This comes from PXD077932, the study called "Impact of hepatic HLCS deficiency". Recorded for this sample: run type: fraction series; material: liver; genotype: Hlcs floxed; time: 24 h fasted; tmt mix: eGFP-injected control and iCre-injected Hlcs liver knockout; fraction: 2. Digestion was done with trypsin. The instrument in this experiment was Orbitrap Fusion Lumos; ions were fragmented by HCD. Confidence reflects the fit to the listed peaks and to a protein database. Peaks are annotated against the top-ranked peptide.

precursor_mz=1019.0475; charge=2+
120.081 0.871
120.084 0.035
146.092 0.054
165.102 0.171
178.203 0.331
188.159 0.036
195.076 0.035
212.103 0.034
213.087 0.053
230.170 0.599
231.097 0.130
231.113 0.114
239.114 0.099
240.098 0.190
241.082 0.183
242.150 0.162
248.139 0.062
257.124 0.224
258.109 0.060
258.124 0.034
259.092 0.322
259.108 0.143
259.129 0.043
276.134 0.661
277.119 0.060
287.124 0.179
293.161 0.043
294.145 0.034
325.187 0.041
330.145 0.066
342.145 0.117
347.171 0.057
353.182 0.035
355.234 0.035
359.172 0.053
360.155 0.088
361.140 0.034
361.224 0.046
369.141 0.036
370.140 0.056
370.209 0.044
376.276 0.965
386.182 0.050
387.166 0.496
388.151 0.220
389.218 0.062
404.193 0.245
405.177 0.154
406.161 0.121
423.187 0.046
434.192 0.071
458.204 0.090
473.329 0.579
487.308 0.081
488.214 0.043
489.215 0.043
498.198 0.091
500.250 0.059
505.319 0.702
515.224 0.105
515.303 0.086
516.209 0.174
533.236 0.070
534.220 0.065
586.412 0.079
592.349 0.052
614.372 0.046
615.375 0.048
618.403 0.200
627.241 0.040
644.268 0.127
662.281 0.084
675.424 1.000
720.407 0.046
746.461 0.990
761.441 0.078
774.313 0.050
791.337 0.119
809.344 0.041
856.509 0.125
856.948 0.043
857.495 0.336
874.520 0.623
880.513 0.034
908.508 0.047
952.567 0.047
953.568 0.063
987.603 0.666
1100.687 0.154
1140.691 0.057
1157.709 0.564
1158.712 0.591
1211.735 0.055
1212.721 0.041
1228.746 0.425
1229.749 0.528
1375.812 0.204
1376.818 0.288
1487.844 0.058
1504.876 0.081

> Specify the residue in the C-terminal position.
K = lysine.

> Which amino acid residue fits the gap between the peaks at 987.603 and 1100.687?
Between the peaks lies a gap of 113.084, matching leucine or isoleucine (L/I), for which the residue mass is 113.084.

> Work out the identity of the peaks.
376.276 -> y1 +K[TMT6plex] | 505.319 -> y2 +E | 618.403 -> y3 +I | 675.424 -> y4 +G | 746.461 -> y5 +A | 874.520 -> y6 +Q | 987.603 -> y7 +L | 1100.687 -> y8 +L | 1157.709 -> y9 +G | 1228.746 -> y10 +A | 1375.812 -> y11 +F | 259.092 -> b2 +EE | 406.161 -> b3 +F | 534.220 -> b4 +Q | 662.281 -> b5 +Q | 809.344 -> b6 +F | 487.308 -> y2-H2O | 856.509 -> y6-H2O | 857.495 -> y6-NH3 | 1140.691 -> y9-NH3 | 241.082 -> b2-H2O | 388.151 -> b3-H2O | 516.209 -> b4-H2O | 644.268 -> b5-H2O | 791.337 -> b6-H2O | 231.097 -> a2 | 242.150 -> internal-LQ | 248.139 -> internal-FQ-CO | 257.124 -> internal-QQ | 259.108 -> internal-EF-H2O | 276.134 -> internal-FQ | 277.119 -> internal-EF | 347.171 -> internal-QFA | 355.234 -> internal-LLQ | 370.209 -> internal-LQAG | 387.166 -> internal-EFQ-H2O | 389.218 -> internal-FAGL | 404.193 -> internal-FQQ | 405.177 -> internal-EFQ | 533.236 -> internal-EFQQ | 120.081 -> immonium F | 230.170 -> tag ion | 1158.712 -> y9 iso1 | 1229.749 -> y10 iso1 | 1376.818 -> y11 iso1

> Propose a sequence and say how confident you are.
EEFQQFAGLLQAGIEK[TMT6plex] (confidence 99%)

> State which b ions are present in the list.
b2, b3, b4, b5 and b6.